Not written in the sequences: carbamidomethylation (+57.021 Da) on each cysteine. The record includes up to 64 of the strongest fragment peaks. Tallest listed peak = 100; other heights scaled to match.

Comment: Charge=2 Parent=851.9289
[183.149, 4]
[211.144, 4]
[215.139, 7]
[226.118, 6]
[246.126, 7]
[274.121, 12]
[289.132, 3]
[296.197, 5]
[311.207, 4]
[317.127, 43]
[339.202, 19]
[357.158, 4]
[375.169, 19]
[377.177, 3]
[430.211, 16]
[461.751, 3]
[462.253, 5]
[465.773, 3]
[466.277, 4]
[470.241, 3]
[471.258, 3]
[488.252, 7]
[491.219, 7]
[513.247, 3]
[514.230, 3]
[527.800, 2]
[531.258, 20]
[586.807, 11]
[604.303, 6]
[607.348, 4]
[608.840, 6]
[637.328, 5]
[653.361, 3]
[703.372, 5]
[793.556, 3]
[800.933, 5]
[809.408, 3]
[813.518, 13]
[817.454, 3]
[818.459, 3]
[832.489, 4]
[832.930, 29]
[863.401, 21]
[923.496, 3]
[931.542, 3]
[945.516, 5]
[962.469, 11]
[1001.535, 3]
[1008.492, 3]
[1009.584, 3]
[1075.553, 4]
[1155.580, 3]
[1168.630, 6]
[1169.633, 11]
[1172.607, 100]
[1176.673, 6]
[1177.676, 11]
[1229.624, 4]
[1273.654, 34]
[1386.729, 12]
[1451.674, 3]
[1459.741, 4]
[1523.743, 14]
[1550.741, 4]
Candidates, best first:
#1 [Carbamyl]-LCITPLVCVLNSDR	0.99
Modifications: carbamylation on the N-terminus
Theoretical neutral mass: 1701.8542 Da
Error: -6.4 ppm
Explained intensity: 62%
Protein's organism: Homo sapiens
Order taken from the database: L1-C2, S12-R14
Ion assignments: 1172.61 is y10, 317.13 is b2, 1273.65 is y11, 863.40 is y7, 531.26 is b4, 375.17 is CIT internal, 430.21 is b3, 274.12 is CI internal, 1386.73 is y12, 586.81 is y10++, 962.47 is y8, 491.22 is y4, 215.14 is IT internal, 246.13 is CI-CO internal, 604.30 is y5, 637.33 is y11++, 703.37 is y6, 357.16 is CIT-H2O internal, 211.14 is PL internal, 1075.55 is y9, 183.15 is PL-CO internal, 377.18 is y3, 513.25 is b4-H2O, 1155.58 is y10-NH3, 470.24 is PLVC internal, 289.13 is a2

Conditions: Species of origin: Homo sapiens. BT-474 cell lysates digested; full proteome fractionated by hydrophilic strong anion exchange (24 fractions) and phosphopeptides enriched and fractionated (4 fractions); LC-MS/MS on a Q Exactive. The sample: strain: BT-474; material: cultured breast cancer cells; extract: full proteome, hydrophilic strong anion exchange fractionation; fraction: 5. Digestion of the proteins employed trypsin. Fragmentation type: HCD.